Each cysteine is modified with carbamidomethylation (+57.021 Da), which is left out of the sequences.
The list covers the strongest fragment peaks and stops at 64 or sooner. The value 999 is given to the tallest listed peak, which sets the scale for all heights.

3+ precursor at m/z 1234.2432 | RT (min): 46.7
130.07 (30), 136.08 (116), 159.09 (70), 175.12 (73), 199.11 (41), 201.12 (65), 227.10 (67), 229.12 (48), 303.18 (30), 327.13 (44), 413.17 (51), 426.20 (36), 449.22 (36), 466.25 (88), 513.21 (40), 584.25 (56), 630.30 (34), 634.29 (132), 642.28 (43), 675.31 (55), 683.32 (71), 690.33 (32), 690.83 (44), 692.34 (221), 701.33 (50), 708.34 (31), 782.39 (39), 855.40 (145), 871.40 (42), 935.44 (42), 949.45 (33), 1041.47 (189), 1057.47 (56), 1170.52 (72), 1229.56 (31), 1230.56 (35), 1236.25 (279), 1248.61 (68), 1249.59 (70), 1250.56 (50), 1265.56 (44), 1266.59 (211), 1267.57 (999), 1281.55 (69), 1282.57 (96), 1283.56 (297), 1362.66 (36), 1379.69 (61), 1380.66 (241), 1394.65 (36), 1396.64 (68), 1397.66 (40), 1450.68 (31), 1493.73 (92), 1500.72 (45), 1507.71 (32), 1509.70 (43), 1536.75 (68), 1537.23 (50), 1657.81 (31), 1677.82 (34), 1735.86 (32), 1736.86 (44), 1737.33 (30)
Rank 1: VEGGTWAVYERPNFAGYM[+15.9949]YILPQ[+0.9840]GEYPEYQR (prob. 0.98)
Mods: oxidation on M18 and deamidation on Q23
Calculated mass: 3699.6980 Da
Intensity explained: 61%
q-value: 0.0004
Taxon: Homo sapiens
Peak labels: 136.08 immonium Y, 159.09 immonium W, 175.12 y1, 199.11 internal PQ[+0.9840]-28, 201.12 a2, 227.10 internal PQ[+0.9840], 229.12 b2, 303.18 y2, 413.17 internal PQ[+0.9840]GE, 426.20 b5-18, 449.22 y3-17, 466.25 y3, 630.30 b6, 634.29 y10(2+), 675.31 y5-17, 683.32 b7-18, 690.83 y11(2+), 692.34 y5, 701.33 b7, 782.39 b8-18, 855.40 y6, 949.45 b17(2+), 1041.47 y8, 1170.52 y9, 1248.61 b11, 1267.57 y10, 1362.66 y11-18, 1380.66 y11, 1493.73 y12, 1500.72 y24(2+), 1677.82 b15

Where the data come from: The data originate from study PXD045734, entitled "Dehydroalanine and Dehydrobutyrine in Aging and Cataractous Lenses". Origin (species): Homo sapiens. Sample conditions: material: lens fiber cells; extract: urea-insoluble fraction. Digestion of the proteins employed trypsin. Instrument: Q Exactive; fragmentation: HCD.